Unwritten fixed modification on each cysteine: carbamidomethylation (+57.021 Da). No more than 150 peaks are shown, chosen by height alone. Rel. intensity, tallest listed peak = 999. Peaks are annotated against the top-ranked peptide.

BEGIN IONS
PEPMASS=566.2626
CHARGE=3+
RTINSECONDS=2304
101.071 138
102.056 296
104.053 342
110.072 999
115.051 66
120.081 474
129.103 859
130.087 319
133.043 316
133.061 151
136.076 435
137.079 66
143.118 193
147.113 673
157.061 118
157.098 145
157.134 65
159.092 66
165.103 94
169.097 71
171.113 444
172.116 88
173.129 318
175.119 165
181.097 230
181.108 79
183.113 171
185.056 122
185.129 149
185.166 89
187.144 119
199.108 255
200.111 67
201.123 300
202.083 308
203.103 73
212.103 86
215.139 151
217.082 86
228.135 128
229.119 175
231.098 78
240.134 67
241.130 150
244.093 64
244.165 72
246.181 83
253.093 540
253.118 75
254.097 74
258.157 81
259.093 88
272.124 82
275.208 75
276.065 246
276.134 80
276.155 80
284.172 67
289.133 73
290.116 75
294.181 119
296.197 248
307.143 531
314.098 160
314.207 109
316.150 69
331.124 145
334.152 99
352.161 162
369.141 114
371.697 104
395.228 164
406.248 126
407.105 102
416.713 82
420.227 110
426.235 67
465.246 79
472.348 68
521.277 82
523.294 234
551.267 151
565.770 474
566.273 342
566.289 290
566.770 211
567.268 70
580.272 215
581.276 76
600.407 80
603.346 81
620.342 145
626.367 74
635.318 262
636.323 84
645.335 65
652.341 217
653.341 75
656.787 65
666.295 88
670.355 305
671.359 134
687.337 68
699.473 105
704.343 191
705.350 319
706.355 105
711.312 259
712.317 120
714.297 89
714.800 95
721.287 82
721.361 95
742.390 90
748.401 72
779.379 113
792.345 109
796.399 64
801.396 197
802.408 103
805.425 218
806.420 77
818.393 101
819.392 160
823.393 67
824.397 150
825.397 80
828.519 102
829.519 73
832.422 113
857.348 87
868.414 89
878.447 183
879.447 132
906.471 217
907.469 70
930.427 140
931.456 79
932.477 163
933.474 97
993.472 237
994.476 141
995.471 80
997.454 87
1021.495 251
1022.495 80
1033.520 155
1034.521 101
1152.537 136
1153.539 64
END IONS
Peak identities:
y1 +K	147.11
y2 +K	275.21
y3 +M	406.25
y4 +D	521.28
y5 +N	635.32
y6 +I	748.40
y7 +G	805.43
y8 +T	906.47
y9 +D	1021.50
y10 +M	1152.54
y11 2+ +C	656.79
y12 2+ +D	714.30
y14 2+ +GV	792.35
b2 +LG	171.11
y1-H2O	129.10
y1-NH3	130.09
a2	143.12
imm. M	104.05
imm. C(cam)	133.04
b2 isotope	172.12
y5 isotope	636.32
y12 2+ isotope	714.80
y8 isotope	907.47
y9 isotope	1022.50
y10 isotope	1153.54
Call: LGVDCMDTGINDMKK
Confidence in the match: confident
Alternatives: -
PTMs: only the fixed ones | Monoisotopic mass: 1695.7630 Da | Matched intensity: 22% | Bonds covered: 14 of 14 | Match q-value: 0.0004 | Protein match: T-complex protein 1 subunit epsilon (LOC116295640, A0A6P8I3I3) | Precursor neutral mass: 1695.766 Da | Stretches of unproven order: none
Likely co-fragmented peptide: HDVIDMLCK, 2+, precursor 565.77. Ions: b2 253.09, y2 307.14, b3 352.16, y3 420.23, b4 465.25, y4 551.27, b5 580.27, y5 666.30, b6 711.31, y6 779.38, b7 824.40, y7 878.45, y8 993.47

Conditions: Organism(s): Actinia fragacea. Conditions of this sample: extract: SDT buffer protein extract, trypsin digest. Cleaved with trypsin. Instrument: Q Exactive HF; fragmentation: HCD.